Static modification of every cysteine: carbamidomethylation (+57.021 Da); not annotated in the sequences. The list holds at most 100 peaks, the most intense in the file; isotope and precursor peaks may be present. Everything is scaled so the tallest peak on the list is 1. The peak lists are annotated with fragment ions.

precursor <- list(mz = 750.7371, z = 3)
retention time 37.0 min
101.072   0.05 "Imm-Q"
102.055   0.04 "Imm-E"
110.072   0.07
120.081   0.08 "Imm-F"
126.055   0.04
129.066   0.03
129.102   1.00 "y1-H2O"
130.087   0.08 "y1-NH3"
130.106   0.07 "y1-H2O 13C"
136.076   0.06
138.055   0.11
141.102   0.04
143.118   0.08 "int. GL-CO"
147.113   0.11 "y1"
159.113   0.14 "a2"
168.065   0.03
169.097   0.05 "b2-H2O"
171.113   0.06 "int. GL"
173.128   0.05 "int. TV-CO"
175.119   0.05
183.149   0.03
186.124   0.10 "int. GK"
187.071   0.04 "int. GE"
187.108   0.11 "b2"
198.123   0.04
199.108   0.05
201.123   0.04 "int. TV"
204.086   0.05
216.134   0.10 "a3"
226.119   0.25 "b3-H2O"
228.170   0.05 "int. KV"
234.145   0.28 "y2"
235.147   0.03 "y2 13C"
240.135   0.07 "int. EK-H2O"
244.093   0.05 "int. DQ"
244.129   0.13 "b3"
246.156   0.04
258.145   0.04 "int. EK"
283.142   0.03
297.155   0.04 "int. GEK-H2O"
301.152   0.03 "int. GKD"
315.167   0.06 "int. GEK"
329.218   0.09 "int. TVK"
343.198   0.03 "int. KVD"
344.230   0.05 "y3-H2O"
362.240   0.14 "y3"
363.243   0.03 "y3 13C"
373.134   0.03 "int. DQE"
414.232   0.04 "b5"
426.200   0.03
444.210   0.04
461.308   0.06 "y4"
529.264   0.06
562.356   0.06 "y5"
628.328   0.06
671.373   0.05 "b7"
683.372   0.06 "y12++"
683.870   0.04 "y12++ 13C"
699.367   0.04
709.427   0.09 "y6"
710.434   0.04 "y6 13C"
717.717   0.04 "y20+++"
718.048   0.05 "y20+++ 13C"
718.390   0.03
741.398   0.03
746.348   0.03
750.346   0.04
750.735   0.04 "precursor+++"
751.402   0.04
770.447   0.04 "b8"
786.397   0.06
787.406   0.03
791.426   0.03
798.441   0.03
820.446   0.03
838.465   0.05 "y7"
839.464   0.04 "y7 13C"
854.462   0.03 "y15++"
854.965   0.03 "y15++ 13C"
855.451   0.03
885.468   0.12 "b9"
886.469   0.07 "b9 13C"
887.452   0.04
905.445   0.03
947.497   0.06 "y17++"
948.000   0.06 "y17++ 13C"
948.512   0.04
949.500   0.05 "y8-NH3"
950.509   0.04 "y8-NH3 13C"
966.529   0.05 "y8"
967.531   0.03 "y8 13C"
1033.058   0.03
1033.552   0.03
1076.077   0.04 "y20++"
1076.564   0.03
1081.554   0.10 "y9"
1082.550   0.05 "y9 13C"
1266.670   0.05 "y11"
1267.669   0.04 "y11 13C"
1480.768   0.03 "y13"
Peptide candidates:
1. VSGLGEKVDVGKDQEFTVKSK [very strong]
PTMs: none
Formula: C98H164N26O34
Theoretical neutral mass: 2249.1903 Da
Share of listed intensity explained: 78%
Observed mass: 2249.189 Da

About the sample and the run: The sample comes from Homo sapiens. Experimental condition: material: peripheral blood mononuclear cells; treatment: inflammatory stimulation; extract: nuclear proteins; method: Q Exactive LC-MS/MS. The protease used was trypsin. Fragmentation | HCD.